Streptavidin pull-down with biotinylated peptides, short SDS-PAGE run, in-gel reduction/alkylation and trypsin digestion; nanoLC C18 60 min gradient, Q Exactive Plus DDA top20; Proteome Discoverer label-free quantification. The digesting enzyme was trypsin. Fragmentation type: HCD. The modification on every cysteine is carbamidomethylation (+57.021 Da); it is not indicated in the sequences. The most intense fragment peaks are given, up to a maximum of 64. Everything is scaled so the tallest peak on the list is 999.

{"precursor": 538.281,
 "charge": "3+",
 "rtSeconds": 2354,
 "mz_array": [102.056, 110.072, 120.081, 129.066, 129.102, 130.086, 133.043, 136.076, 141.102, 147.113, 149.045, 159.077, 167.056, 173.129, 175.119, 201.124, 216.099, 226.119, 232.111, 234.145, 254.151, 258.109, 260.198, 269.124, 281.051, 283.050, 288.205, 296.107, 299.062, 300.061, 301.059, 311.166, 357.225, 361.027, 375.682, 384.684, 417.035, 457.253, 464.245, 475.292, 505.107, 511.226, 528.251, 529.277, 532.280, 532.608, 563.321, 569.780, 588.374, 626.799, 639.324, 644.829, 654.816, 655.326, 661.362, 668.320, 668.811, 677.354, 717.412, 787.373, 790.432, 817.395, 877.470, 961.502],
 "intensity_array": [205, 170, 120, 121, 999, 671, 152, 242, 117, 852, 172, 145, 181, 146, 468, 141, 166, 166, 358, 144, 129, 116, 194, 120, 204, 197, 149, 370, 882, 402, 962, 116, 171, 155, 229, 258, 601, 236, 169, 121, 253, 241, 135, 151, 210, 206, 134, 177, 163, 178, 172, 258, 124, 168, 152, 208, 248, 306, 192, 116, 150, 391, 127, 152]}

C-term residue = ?
Lysine, symbol K.

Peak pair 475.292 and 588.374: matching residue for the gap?
Taking the difference yields 113.082, in agreement with leucine or isoleucine (L/I), residue mass 113.084.

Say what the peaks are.
y1 147.113, y2 260.198, y4 475.292, y5 588.374, y6 717.412, b4 511.226, b5 639.324, b6++ 384.684, b9++ 569.780, b10++ 626.799, y1-H2O 129.102, y1-NH3 130.086, b6-H2O++ 375.682, b11-H2O++ 668.320, b11-NH3++ 668.811, precursor-H2O+++ 532.280, precursor-NH3+++ 532.608, imm. E 102.056

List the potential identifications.
[Gln->pyro-Glu]-QRNEKEQELNTLK (99%)

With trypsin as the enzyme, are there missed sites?
It contains 2, located after R2 and K5.

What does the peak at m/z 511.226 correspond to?
Peak m/z 511.226 -> b4: the first 4 residues (QRNE), charge 1+.